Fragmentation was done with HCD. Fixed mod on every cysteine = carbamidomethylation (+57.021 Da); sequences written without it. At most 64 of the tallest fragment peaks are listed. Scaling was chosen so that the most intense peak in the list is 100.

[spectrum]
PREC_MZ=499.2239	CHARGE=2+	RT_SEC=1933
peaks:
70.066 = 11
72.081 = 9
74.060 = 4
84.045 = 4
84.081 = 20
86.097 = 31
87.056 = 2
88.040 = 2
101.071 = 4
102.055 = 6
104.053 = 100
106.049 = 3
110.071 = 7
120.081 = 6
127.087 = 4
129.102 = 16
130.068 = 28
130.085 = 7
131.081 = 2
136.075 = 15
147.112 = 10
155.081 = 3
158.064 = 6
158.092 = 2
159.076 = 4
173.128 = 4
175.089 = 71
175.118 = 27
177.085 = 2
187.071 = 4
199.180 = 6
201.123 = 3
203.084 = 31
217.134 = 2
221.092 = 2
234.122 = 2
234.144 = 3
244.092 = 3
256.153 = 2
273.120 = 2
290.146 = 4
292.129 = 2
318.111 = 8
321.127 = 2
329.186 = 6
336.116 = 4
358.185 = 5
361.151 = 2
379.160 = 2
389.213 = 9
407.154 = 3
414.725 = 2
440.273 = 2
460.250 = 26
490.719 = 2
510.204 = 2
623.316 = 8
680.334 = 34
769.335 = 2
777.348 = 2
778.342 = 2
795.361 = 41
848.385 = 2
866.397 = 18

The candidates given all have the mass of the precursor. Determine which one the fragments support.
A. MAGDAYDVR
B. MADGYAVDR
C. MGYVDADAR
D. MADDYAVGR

MADGYAVDR, listed as B. Matching the b and y ions to the spectrum gives 6 for A, 10 for B, 2 for C and 6 for D.

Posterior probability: 99%
Annotated peaks:
72.08 V immonium
88.04 D immonium
104.05 M immonium
136.08 Y immonium
158.09 y1-NH3+
159.08 internal AD-CO
175.09 a2+
175.12 y1+
187.07 internal AD
203.08 b2+
221.09 internal GY
244.09 internal ADG
273.12 y2-NH3+
290.15 y2+
292.13 internal GYA
318.11 b3+
336.12 internal DGY
389.21 y3+
407.15 internal ADGY
460.25 y4+
623.32 y5+
680.33 y6+
777.35 y7-H2O+
778.34 y7-NH3+
795.36 y7+
848.39 y8-H2O+
866.40 y8+